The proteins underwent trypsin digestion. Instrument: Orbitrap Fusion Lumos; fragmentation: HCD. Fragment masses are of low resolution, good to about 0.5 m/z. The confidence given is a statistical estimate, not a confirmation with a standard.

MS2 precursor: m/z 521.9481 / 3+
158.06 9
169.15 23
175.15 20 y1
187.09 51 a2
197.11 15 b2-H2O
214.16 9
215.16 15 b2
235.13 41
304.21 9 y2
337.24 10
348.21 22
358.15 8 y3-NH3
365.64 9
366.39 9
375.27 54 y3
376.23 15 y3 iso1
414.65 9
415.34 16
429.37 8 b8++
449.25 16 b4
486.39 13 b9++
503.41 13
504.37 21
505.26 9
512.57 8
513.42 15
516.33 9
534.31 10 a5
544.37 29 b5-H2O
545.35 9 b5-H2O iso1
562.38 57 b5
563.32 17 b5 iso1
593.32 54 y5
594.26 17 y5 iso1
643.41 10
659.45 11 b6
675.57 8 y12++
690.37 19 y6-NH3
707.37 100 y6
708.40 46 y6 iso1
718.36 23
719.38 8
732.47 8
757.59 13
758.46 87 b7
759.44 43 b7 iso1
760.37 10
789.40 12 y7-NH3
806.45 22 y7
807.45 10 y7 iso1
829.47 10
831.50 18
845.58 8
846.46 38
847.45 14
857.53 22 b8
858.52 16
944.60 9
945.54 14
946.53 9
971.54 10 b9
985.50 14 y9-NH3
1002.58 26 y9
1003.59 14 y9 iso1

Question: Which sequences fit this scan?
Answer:
#1 DVPHLPVVNAFAER (very strong, 99%)

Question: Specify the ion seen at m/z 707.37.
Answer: At m/z 707.37 the ion is y6, which denotes the last 6 residues (NAFAER), charge 1+.